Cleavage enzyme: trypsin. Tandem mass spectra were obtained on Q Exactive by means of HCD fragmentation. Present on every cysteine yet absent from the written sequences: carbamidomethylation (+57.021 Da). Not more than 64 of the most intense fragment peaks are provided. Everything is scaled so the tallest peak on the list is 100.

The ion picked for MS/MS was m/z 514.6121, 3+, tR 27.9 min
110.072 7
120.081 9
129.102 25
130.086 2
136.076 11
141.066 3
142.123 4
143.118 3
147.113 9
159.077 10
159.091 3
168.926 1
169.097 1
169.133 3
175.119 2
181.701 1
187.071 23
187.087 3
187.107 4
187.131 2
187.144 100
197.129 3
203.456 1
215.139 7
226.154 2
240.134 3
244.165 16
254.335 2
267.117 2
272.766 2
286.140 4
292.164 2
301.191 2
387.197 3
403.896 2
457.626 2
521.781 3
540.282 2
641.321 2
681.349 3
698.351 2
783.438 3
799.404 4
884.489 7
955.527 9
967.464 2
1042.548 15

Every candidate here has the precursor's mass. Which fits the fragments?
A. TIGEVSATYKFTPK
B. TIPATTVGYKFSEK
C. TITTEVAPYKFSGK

Select A (TIGEVSATYKFTPK).

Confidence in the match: very high
Interpreted peaks: y1 +K (147.113); y2 +P (244.165); y6 (783.438); y7 +T (884.489); y8 +A (955.527); y9 +S (1042.548); y9++ (521.781); b2 +TI (215.139); y1-H2O (129.102); y1-NH3 (130.086); y2-H2O (226.154); b2-H2O (197.129); b12-NH3++ (641.321); a2 (187.144); internal SA-H2O (141.066); internal SA (159.077); internal VS-H2O (169.097); internal GE (187.071); internal VS (187.107); internal GEV (286.140); internal YK (292.164); internal TYKF (540.282); F immonium (120.081); Y immonium (136.076)